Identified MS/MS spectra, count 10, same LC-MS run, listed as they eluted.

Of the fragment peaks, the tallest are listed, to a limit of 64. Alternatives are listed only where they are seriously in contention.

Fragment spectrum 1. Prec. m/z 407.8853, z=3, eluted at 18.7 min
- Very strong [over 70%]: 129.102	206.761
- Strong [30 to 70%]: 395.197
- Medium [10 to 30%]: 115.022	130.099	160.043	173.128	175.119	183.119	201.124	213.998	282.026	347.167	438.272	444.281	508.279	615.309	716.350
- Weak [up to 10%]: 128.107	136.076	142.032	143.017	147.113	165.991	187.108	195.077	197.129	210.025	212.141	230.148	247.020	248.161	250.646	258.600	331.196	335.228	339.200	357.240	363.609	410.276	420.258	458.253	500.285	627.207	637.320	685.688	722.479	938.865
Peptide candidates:
#1 EVKVEEIM(+15.99)TK [0.99]
Backbone bonds with an ion: 5 of 9
Labelled peaks:
ion	m/z
y1-H2O	129.102
y3	395.197
b4-H2O	438.272
a2	201.124
y4-CH4SO	444.281
y4	508.279
y2	248.161
y1	147.113
y2-H2O	230.148
y3-CH4SO	331.196
y5	637.320
b3-H2O	339.200

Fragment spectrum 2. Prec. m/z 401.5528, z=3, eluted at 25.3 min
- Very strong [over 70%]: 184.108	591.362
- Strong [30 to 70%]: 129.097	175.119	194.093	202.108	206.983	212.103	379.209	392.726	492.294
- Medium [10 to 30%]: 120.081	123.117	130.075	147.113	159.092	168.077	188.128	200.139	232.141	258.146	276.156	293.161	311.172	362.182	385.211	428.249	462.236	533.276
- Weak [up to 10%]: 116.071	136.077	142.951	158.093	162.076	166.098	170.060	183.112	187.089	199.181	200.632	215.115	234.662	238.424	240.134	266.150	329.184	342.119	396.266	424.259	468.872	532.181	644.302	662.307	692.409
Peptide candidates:
#1 AKEVLEAWEK [0.90]
Backbone bonds with an ion: 8 of 9
Labelled peaks:
ion	m/z
b3-H2O	311.172
immonium W	159.092
y1	147.113
y3	462.236
b4	428.249
y2	276.156
b2	200.139
y2-H2O	258.146
y4	533.276
b3	329.184
y5-H2O	644.302
b2-NH3	183.112
y5	662.307

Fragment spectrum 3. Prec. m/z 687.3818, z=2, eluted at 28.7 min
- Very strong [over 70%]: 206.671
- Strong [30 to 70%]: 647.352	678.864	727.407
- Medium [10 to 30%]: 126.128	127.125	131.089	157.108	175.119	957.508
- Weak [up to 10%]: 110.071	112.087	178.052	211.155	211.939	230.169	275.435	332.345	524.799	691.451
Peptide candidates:
#1 RVYLDGPVGIER [0.90]
Backbone bonds with an ion: 3 of 11
Labelled peaks:
ion	m/z
y7	727.407
b5	647.352
p-NH3²⁺	678.864
y1	175.119
y1-H2O	157.108
b9	957.508
immonium R-NH3	112.087

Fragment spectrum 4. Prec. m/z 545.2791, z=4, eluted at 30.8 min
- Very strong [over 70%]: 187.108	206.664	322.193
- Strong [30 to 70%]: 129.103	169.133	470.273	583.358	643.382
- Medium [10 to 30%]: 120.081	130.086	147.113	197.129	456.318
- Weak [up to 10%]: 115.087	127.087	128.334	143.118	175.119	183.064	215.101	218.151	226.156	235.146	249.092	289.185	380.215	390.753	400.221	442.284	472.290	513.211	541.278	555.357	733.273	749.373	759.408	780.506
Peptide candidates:
#1 DVVRIPPTM(+15.99)FTM(+15.99)DPKEAAK [0.90]
Backbone bonds with an ion: 7 of 18
Labelled peaks:
ion	m/z
a2	187.108
y6²⁺	322.193
b5	583.358
y1-H2O	129.103
b4	470.273
y6	643.382
immonium F	120.081
y1	147.113
y1-NH3	130.086
y4-H2O	400.221
PK internal	226.156
b2	215.101
y3	289.185
y2	218.151
TM(+15.99) internal	249.092

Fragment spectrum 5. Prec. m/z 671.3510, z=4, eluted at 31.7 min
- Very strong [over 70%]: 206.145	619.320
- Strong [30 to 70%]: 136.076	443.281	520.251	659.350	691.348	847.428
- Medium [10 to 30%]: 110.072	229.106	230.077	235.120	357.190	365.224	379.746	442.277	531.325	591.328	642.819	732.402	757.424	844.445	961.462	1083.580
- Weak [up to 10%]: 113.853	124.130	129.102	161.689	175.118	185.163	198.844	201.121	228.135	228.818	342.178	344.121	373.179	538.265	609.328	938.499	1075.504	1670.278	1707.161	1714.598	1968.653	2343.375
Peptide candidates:
#1 RAEYVIDNNLLPHM(+15.99)GVSPEDRIK [0.99]
Backbone bonds with an ion: 12 of 22
Labelled peaks:
ion	m/z
b5	619.320
immonium Y	136.076
b4	520.251
y12²⁺	691.348
b7	847.428
y12-CH4SO²⁺	659.350
a5	591.328
PH internal	235.120
b6	732.402
immonium H	110.072
y11²⁺	642.819
y6	757.424
y7	844.445
y4	531.325
DN internal	230.077
y10-CH4SO	1083.580
b8	961.462
b3	357.190
y1-H2O	129.102
b9	1075.504
NNL internal	342.178
DNN internal	344.121
b9²⁺	538.265
NL internal	228.135

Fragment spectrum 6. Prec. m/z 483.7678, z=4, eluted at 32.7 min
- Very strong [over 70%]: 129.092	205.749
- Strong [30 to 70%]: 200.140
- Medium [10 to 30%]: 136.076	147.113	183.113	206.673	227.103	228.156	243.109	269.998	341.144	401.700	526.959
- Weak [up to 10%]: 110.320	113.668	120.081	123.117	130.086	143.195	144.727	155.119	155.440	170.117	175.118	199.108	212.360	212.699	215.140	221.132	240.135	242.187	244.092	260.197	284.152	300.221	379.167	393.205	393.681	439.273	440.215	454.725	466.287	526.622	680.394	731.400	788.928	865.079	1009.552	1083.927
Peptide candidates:
#1 GANLPENVKSELYEKLK [0.90]
Backbone bonds with an ion: 6 of 16
Labelled peaks:
ion	m/z
immonium Y	136.076
b3	243.109
y1	147.113
y13²⁺	788.928
y5	680.394
y1-NH3	130.086
y8	1009.552
y12-H2O²⁺	731.400
y2	260.197
y2-H2O	242.187

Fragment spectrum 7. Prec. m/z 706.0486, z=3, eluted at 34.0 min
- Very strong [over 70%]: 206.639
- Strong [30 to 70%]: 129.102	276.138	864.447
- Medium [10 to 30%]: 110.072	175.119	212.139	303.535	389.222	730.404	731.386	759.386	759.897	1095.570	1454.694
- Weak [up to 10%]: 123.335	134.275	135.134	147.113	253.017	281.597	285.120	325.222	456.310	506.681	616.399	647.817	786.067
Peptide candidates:
#1 M(+15.99)KLPLGHDLEHVDVELVR [0.90]
Backbone bonds with an ion: 6 of 17
Labelled peaks:
ion	m/z
y15²⁺	864.447
b2	276.138
b2-CH4SO	212.139
immonium H	110.072
y6	730.404
y1	175.119
b3	389.222
y13²⁺	759.386
y9	1095.570
b3-CH4SO	325.222

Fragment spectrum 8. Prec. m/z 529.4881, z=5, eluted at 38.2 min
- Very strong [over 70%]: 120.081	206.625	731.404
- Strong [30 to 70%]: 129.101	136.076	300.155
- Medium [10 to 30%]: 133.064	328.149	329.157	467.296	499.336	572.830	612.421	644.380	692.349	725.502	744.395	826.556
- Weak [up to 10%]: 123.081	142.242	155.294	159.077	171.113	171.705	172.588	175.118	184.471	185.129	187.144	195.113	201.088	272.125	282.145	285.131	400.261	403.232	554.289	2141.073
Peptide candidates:
#1 KLESSFKSAEFEVDGYTLIVRPK [0.90]
Backbone bonds with an ion: 7 of 22
Labelled peaks:
ion	m/z
immonium F	120.081
immonium Y	136.076
y1-H2O	129.101
y7	826.556
y4	499.336
y5	612.421
y6	725.502
b6	692.349
y10-NH3²⁺	572.830
VDG internal	272.125
b10²⁺	554.289
y3	400.261

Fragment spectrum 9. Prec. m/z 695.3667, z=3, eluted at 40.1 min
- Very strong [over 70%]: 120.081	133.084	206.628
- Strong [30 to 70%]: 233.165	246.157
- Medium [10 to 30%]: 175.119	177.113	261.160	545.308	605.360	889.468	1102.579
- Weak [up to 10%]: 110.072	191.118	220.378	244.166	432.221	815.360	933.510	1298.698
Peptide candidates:
#1 IFQIDDHIAAASSGIIADAR [0.90]
Backbone bonds with an ion: 7 of 19
Labelled peaks:
ion	m/z
immonium F	120.081
y2	246.157
a2	233.165
y1	175.119
y12	1102.579
y5	545.308
y9	889.468
b2	261.160
immonium H	110.072
y4	432.221

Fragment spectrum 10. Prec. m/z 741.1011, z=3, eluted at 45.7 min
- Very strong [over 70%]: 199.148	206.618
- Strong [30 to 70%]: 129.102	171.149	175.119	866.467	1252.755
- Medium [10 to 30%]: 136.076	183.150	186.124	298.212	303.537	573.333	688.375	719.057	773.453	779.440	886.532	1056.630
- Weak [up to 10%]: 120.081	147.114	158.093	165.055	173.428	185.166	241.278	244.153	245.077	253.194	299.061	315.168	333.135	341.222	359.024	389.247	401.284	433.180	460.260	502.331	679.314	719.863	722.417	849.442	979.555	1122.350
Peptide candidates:
#1 VVVIDEEGKPVGILTVGDIIR [0.90]
Backbone bonds with an ion: 8 of 20
Labelled peaks:
ion	m/z
y12	1252.755
a2	171.149
y1	175.119
y7	773.453
y5	573.333
b3	298.212
y10	1056.630
y8	886.532
y3	401.284
y1-NH3	158.093

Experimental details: The sample analysed here came from Pyrococcus furiosus. Structure-function study of archaeal RNA polymerase and Spt4/5 in Pyrococcus furiosus. Affinity purification-mass spectrometry compared His-tagged RNA polymerase (rpoD-tagged strain) pulldowns with a His-tag-only control strain to identify interacting proteins, four replicates each. Sample details: material: His-tag affinity eluate from cell lysate; genotype: His-tagged rpoD (RNA polymerase subunit D); treatment: pulldown bait: His-tagged RNA polymerase; time: 12 hours growth; medium: half-strength SME with yeast extract, peptone, pyruvate; setting: 95 °C, anaerobic. The protease used was trypsin. The instrument in this experiment was Q Exactive HF.